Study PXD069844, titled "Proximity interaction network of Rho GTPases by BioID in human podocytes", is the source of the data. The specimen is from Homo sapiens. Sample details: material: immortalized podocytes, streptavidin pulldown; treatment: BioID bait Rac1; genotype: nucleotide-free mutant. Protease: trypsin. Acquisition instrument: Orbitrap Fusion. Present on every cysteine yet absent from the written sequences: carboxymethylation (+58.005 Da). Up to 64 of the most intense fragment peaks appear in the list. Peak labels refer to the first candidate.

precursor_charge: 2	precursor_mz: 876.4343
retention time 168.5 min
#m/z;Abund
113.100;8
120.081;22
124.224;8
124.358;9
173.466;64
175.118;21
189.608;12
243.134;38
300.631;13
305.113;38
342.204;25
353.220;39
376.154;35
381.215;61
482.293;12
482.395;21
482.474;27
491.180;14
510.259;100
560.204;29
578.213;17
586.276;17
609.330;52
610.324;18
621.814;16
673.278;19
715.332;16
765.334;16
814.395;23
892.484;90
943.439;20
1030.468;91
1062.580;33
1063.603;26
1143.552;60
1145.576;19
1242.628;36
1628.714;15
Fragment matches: 175.12 = y1 +R, 586.28 = y4 +CHL, 715.33 = y5 +E, 814.40 = y6 +V, 943.44 = y7 +E, 1030.47 = y8 +S, 1143.55 = y9 +L, 1242.63 = y10 +V, 621.81 = y10++, 381.22 = b4, 510.26 = b5 +E, 609.33 = b6 +V, 353.22 = a4, 243.13 = internal-LE, 342.20 = internal-VLE
Candidate: (pyro)-QGVLEVLSEVECHLR
Conf.: confident, 99%
Modified residues: cyclisation to pyroglutamate on the N-terminus | Error: -1.1 ppm | Explained intensity: 52% | Bonds covered: 9 of 14 | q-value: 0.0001 | Source protein: Nephrocystin-4 (NPHP4, O75161) | Residues: 45-59 | Taxon: Homo sapiens | Observed mass: 1750.854 Da